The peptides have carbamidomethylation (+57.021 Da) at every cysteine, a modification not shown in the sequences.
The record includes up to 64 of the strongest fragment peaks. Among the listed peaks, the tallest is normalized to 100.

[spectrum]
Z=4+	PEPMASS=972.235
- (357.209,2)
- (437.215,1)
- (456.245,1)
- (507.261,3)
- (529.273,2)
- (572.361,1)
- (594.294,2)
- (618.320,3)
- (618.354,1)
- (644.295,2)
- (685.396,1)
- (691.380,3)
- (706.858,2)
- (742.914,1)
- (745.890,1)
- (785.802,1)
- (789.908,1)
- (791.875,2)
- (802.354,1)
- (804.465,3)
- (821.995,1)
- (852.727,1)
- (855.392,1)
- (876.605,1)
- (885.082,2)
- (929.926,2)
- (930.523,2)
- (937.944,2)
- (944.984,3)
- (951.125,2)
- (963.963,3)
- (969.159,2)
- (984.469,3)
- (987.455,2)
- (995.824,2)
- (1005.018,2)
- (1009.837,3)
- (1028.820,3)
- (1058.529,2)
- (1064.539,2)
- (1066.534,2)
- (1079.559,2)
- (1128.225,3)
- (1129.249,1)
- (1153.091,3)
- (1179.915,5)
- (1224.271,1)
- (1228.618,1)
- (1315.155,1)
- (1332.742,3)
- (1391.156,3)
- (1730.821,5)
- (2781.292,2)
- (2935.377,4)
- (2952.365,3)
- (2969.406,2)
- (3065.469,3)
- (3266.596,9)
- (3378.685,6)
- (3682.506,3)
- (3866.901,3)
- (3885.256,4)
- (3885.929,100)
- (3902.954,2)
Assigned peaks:
  507.261 y5
  691.380 y7
  804.465 y8
  1332.742 y13
  1315.155 y24²⁺
  529.273 b9²⁺
  791.875 b14²⁺
  929.926 b16²⁺
  885.082 b23³⁺
  2781.292 b24
  1391.156 b24²⁺
  2969.406 b26
  3266.596 b29
  1179.915 b32³⁺
  2952.365 b26-NH3
  3065.469 b27-NH3
  3885.929 parent
Match: YGVKPHDIFEAN[-17.0265]DLFENTNHTQVQSTLLALASMAK
Match probability: 30%
Could also be: n/a
Measured neutral mass: 3884.911 Da

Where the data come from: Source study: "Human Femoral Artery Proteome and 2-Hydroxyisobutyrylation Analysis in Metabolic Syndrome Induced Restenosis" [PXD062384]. This one is from Homo sapiens. The proteins were cleaved with trypsin. Analysis was carried out on timsTOF Pro. Fragment peaks have been charge-reduced to 1+ wherever their charge could be determined.